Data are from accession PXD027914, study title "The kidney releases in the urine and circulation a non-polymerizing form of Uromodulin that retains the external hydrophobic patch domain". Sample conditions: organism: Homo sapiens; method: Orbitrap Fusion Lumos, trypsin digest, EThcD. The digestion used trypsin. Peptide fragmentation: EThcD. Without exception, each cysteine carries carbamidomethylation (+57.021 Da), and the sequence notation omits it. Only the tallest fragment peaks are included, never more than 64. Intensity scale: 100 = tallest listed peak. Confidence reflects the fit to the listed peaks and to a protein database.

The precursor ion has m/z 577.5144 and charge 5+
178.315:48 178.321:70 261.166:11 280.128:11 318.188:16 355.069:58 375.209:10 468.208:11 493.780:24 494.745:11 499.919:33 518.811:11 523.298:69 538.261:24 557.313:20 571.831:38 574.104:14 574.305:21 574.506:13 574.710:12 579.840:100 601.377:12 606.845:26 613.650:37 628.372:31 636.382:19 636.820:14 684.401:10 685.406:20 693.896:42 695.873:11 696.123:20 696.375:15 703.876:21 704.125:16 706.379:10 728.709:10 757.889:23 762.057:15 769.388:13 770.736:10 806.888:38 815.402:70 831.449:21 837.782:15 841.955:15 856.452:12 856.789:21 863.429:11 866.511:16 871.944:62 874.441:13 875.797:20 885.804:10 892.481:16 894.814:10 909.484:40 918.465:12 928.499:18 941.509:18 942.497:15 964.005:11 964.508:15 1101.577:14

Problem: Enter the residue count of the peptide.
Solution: Its length is 26 residues.

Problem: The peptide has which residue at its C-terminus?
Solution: The residue is arginine (R).

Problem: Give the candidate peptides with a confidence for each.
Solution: SRGGLLTFHDTSPQDLIARPLAQYAR (0.90)

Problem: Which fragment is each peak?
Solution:
y10^2: 579.840
c15^2: 815.402
y9^2: 523.298
c16^2: 871.944
y12^2: 693.896
c25^3: 909.484
z10^2: 571.831
b15^2: 806.888
b17^3: 613.650
b14^3: 499.919
z11^2: 628.372
c9^2: 493.780
b15^3: 538.261
c14^2: 757.889
precursor-NH3^5 13C: 574.305
z23^3 13C: 856.789
c23^3: 831.449
y11^2: 636.382
z16^2: 892.481
c3: 318.188
c18^2 13C: 964.508
z20^3: 762.057
z15^2: 841.955
c10: 1101.577
precursor-NH3^5: 574.104
b12^2: 636.820
precursor-NH3^5 13C2: 574.506
z23^3: 856.452
c6: 601.377
precursor-NH3^5 13C3: 574.710
b16^2: 863.429
c18^2: 964.005
c2: 261.166
c4: 375.209
c24^3: 885.804

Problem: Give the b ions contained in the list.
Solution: b12, b14, b15, b16 and b17.

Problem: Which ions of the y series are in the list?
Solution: y9, y10, y11 and y12.